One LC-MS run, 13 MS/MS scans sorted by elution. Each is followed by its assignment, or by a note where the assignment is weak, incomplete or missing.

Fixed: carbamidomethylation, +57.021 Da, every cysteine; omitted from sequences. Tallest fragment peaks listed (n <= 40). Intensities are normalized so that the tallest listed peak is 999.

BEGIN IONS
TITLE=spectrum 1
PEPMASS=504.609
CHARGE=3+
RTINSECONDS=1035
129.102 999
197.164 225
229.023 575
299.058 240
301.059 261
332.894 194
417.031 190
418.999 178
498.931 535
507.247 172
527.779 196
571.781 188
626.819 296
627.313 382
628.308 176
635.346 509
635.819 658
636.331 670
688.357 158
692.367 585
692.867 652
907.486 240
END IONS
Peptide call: KKIESFGSKSGRTS (90%)
Chemical formula: C64H110N20O22 | Calculated monoisotopic mass: 1510.8104 Da | Bonds covered: 5 of 13 | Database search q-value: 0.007 | From protein: Peptidyl-prolyl cis-trans isomerase F, mitochondrial (PPIF, P30405) | Position in protein: 182-195 | Organism: Homo sapiens | Residues whose order the peaks leave open: E4-S8, S10-S14
Fragment annotation:
| m/z | ion |
|---|---|
| 129.102 | b2(2+) |
| 498.931 | precursor-NH3(3+) |
| 507.247 | y5 |
| 571.781 | y11(2+) |
| 628.308 | y12(2+) |
| 635.346 | y6 |
| 692.367 | y13(2+) |
| 692.867 | y13(2+) isotope |

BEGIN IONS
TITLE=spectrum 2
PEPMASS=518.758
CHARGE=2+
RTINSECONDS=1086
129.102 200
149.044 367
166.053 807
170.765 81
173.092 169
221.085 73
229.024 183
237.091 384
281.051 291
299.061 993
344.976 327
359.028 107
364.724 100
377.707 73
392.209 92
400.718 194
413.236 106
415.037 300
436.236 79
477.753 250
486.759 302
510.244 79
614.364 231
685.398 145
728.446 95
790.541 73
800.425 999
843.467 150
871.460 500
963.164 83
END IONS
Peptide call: KRLTDADAM[Oxidation] (95%)
Chemical formula: C41H73N13O16S | Calculated monoisotopic mass: 1035.5019 Da | Bonds covered: 4 of 8 | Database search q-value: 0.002 | From protein: ATP synthase F(1) complex subunit alpha, mitochondrial (ATP5F1A, P25705) | Position in protein: 261-269 | Organism: Homo sapiens | Residues whose order the peaks leave open: K1-D5
Fragment annotation:
| m/z | ion |
|---|---|
| 166.053 | y1 |
| 173.092 | y2-CH4SO |
| 237.091 | y2 |
| 392.209 | b7-NH3(2+) |
| 400.718 | b7(2+) |
| 436.236 | b8(2+) |
| 486.759 | precursor-CH4SO(2+) |
| 510.244 | precursor-NH3(2+) |
| 614.364 | b5 |
| 685.398 | b6 |
| 800.425 | b7 |
| 843.467 | a8 |
| 871.460 | b8 |

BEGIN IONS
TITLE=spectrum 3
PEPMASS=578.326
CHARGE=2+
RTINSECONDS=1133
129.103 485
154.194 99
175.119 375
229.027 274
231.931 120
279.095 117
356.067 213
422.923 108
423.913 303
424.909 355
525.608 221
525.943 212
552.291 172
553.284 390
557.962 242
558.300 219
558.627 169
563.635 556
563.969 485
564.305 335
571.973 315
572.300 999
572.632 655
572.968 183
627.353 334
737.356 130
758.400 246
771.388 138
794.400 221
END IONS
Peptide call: unassigned

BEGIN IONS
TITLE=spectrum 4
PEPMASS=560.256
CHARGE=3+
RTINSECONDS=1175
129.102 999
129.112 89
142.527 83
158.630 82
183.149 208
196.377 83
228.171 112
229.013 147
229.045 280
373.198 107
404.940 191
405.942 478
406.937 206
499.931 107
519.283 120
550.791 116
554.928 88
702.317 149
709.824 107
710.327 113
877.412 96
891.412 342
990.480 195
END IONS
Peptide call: KM[Oxidation]PEDESTPEKRTD (60%); else other (40%)
Fragment annotation:
| m/z | ion |
|---|---|
| 373.198 | b3 |
| 519.283 | y4 |
| 702.317 | y12(2+) |

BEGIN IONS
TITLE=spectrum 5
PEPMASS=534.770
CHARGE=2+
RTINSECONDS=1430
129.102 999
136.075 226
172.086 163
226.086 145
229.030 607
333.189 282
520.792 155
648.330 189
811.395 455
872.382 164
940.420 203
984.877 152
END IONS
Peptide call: KEYSLDTRG (95%)
Chemical formula: C45H73N13O17 | Calculated monoisotopic mass: 1067.5247 Da | Bonds covered: 4 of 8 | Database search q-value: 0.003 | From protein: Superkiller complex protein 8 (SKIC8, Q9GZS3) | Position in protein: 140-148 | Organism: Homo sapiens | Residues whose order the peaks leave open: S4-D6, T7-G9
Fragment annotation:
| m/z | ion |
|---|---|
| 136.075 | imm. Y |
| 333.189 | y3 |
| 648.330 | y6 |
| 811.395 | y7 |
| 940.420 | y8 |

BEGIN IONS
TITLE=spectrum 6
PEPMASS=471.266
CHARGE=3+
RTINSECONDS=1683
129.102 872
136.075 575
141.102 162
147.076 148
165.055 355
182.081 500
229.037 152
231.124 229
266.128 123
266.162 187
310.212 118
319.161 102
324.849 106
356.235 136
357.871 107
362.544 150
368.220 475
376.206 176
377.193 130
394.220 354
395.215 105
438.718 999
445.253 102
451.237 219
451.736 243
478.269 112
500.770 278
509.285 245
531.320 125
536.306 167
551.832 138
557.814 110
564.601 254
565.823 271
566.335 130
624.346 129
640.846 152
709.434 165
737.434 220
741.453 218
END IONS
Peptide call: no confident match

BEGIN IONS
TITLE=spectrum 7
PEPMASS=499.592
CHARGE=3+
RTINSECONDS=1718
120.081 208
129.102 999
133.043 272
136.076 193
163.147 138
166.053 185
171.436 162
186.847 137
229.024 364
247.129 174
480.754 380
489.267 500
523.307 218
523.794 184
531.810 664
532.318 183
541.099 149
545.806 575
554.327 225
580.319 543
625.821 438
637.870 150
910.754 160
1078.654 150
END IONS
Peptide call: KAIAERHGNLCLD (90%)
Chemical formula: C62H105N21O20S | Calculated monoisotopic mass: 1495.7565 Da | Bonds covered: 3 of 12 | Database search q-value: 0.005 | From protein: UDP-N-acetylglucosamine--peptide N-acetylglucosaminyltransferase 110 kDa subunit (OGT, O15294) | Position in protein: 521-533 | Organism: Homo sapiens | Residues whose order the peaks leave open: K1-N9, L12-D13
Fragment annotation:
| m/z | ion |
|---|---|
| 133.043 | imm. C(cam) |
| 247.129 | y2 |
| 480.754 | b9-NH3(2+) |
| 489.267 | b9(2+) |
| 545.806 | b10(2+) |
| 625.821 | b11(2+) |

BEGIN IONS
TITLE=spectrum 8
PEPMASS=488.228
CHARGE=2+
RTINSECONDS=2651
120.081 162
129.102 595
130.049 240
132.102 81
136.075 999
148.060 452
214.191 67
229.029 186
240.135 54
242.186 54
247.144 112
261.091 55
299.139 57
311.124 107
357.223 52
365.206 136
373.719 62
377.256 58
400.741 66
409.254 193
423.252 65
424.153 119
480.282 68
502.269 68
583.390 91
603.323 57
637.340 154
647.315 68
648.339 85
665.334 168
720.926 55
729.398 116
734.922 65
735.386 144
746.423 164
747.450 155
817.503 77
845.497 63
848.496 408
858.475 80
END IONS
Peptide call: KIMEYYE (85%); else other (15%)
Chemical formula: C45H66N8O14S | Calculated monoisotopic mass: 974.4419 Da | Bonds covered: 4 of 6 | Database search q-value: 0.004 | Residues whose order the peaks leave open: K1-I2, M3-E4
Fragment annotation:
| m/z | ion |
|---|---|
| 130.049 | y1-H2O |
| 136.075 | imm. Y |
| 148.060 | y1 |
| 214.191 | a2 |
| 242.186 | b2 |
| 311.124 | y2 |
| 424.153 | int MEY |
| 502.269 | b4 |
| 637.340 | a5 |
| 665.334 | b5 |

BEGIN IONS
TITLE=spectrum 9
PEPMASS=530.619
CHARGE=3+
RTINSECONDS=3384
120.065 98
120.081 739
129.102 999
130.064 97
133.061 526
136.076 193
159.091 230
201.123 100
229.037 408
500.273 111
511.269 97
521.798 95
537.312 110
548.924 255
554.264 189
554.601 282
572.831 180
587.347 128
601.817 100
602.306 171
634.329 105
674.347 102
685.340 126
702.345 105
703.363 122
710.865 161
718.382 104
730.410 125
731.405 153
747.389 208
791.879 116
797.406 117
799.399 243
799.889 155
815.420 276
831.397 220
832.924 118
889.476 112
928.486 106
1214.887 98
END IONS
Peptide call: unidentified

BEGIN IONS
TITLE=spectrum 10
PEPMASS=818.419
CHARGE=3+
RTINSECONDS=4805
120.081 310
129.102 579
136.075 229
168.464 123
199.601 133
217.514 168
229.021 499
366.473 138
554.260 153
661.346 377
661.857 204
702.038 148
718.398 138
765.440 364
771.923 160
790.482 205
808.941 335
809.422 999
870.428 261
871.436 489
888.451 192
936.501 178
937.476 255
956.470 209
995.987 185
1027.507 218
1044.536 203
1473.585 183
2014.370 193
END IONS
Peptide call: unidentified

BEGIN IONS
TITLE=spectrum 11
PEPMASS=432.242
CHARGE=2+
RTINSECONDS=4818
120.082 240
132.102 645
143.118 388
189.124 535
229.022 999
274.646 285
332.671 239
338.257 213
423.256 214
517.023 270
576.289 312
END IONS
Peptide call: KNWFVGL (80%); else other (20%)
Fragment annotation:
| m/z | ion |
|---|---|
| 120.082 | imm. F |
| 132.102 | y1 |
| 189.124 | y2 |
| 576.289 | b4 |

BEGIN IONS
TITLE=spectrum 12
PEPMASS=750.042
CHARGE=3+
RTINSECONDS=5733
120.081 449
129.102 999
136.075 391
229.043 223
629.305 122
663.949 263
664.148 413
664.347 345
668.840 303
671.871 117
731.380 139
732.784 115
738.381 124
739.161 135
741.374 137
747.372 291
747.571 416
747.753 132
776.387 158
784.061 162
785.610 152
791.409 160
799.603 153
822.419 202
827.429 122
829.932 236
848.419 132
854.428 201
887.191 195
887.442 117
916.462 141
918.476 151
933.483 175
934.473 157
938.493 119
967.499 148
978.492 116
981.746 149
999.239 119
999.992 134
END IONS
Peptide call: none found

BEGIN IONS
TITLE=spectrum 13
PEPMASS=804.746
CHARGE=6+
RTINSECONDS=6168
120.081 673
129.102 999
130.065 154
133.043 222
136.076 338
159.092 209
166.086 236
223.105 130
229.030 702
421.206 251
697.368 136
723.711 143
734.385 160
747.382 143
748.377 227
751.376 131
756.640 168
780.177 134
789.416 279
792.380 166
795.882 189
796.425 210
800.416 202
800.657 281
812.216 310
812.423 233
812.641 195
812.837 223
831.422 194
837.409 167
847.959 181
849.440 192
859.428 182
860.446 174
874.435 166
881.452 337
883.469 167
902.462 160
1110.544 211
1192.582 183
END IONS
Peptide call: none found

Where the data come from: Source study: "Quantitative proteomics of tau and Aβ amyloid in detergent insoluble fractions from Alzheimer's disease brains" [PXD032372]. organism=Homo sapiens. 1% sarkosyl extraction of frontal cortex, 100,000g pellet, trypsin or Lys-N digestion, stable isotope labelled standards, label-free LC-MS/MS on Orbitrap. Sample conditions: material: frontal cortex; clinical group: Alzheimer's disease. The proteins underwent Lys-N digestion. Tandem mass spectra were obtained on Orbitrap Eclipse by means of HCD fragmentation.